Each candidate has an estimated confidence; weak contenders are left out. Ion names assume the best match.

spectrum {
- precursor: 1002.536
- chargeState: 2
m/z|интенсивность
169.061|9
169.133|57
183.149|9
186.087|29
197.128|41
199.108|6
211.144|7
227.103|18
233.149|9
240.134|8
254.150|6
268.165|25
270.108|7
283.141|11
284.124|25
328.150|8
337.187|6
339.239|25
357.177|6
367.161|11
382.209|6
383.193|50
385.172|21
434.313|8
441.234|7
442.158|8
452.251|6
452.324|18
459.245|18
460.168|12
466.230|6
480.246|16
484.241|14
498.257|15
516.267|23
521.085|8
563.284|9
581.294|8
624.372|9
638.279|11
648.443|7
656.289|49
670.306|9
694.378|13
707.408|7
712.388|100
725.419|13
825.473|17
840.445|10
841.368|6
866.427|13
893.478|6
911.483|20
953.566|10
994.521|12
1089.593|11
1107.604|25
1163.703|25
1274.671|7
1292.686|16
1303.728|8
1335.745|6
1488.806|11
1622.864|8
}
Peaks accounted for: 233.149 = y2 +TL, 459.245 = y4 +PE, 516.267 = y5 +G, 712.388 = y7 +PV, 825.473 = y8 +I, 953.566 = y9 +K, 1163.703 = y11 +PI, 1335.745 = y13 +GD, 1622.864 = y16 +ADT, 186.087 = b2 +GQ, 283.141 = b3 +P, 382.209 = b4 +V, 841.368 = b9, 1292.686 = b13, 1488.806 = b15 +PV, 441.234 = y4-H2O, 498.257 = y5-H2O, 694.378 = y7-H2O, 169.061 = b2-NH3, 581.294 = b12-H2O^2, 1274.671 = b13-H2O, 254.150 = internal PVG, 268.165 = internal PVA, 270.108 = internal GDP, 284.124 = internal GPE, 328.150 = internal PET, 339.239 = internal PIK, 383.193 = internal PVAD, 385.172 = internal GPET, 452.324 = internal PIKI, 480.246 = internal PVGPE, 484.241 = internal PVADT, 648.443 = internal PIKIPV
ID: GQPVADTGDPIKIPVGPETL
Assignment confidence: 0.99
PTMs: none | Explained intensity: 57% | Protein match: ATP synthase subunit beta, mitochondrial (atp-2, P46561) | Location: 131-150 | Organism: Caenorhabditis elegans | Precursor neutral mass: 2003.057 Da | Peptide ends: one end was not made by the enzyme | Order not fixed by the main ion series: G1-Q2, A5-T7, G8-D9, P10-I11, P14-V15, P17-E18, T19-L20

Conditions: The biological source of the sample is Caenorhabditis elegans. Conditions of this sample: strain: syp-4::ha(ie29); gfp::cosa-1(meIs8); genotype: HA-tagged SYP-4, GFP-tagged COSA-1; material: meiotic nuclei from germline; time: young adult (48 hours after L1); medium: peptone-enriched nematode growth medium with E. coli OP50; treatment: bait: anti-HA antibody (SYP-4::HA); extract: anti-HA immunoprecipitation, in-gel digestion. Protein digestion was performed with chymotrypsin.